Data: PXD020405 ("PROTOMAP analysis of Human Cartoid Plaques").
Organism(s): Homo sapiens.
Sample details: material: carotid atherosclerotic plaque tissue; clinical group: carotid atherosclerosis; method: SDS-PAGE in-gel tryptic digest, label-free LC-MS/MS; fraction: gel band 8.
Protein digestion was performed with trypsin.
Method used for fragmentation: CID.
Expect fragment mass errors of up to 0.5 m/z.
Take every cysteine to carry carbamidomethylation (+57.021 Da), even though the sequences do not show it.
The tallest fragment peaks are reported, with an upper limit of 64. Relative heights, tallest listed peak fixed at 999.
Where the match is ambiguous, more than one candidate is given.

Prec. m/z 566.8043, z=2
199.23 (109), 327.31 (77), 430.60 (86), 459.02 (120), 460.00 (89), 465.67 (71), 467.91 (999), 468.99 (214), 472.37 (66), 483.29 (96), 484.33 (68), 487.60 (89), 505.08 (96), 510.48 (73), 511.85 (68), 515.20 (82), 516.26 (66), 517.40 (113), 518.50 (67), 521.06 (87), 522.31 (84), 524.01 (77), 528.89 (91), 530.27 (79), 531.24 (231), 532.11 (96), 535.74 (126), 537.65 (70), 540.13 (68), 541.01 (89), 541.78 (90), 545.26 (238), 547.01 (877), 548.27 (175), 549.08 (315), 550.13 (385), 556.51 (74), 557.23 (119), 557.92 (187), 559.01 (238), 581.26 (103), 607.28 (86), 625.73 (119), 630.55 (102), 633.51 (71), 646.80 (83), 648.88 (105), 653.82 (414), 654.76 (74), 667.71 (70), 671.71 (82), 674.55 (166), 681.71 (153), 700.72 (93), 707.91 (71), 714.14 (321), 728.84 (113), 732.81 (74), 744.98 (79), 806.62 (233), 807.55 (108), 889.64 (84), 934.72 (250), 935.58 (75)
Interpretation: no peptide assigned